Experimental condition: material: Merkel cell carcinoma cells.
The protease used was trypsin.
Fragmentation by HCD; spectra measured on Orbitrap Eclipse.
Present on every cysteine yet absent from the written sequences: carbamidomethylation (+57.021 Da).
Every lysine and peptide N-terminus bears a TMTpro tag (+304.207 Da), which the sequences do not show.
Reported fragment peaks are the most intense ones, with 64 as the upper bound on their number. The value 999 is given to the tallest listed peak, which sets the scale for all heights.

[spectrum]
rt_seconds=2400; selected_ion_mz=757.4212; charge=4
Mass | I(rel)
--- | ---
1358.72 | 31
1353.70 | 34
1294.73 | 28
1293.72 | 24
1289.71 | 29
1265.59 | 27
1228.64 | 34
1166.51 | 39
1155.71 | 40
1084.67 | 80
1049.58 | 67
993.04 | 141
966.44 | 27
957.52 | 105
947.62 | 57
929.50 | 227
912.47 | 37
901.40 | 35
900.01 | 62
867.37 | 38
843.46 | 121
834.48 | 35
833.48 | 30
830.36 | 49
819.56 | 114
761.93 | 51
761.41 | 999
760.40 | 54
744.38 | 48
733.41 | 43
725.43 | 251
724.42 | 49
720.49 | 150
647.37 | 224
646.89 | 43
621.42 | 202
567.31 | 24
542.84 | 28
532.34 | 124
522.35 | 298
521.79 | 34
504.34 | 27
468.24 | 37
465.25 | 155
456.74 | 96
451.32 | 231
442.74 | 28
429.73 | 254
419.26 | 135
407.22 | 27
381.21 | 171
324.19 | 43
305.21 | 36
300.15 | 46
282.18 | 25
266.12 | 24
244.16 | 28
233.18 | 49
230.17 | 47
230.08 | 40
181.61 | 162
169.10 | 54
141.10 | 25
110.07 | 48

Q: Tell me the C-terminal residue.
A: Residue: lysine (K).

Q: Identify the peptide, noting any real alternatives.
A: NIDNPALADIYTEHAHQVVVAK, very high

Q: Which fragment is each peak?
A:
- immonium H, 110.07
- internal-PA-CO, 141.10
- internal-PA, 169.10
- internal-DN, 230.08
- internal-HQ, 266.12
- internal-PAL, 282.18
- internal-LAD, 300.15
- cleaved tag, 305.21
- b1, 419.26
- y1, 451.32
- internal-PALAD, 468.24
- a2, 504.34
- y2, 522.35
- b2, 532.34
- y7++, 542.84
- y3, 621.42
- y9++, 646.89
- b3, 647.37
- y4, 720.49
- a4, 733.41
- b4-NH3, 744.38
- b4, 761.41
- y11++, 761.93
- y5, 819.56
- y12++, 843.46
- y13++, 900.01
- b6-NH3, 912.47
- b6, 929.50
- y6, 947.62
- y14++, 957.52
- y15++, 993.04
- y16++, 1049.58
- y7, 1084.67
- y8, 1155.71
- b9, 1228.64

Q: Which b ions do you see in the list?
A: b1, b2, b3, b4, b6 and b9.

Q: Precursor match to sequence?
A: The calculated m/z is 757.4193, so the error is +2.5 ppm.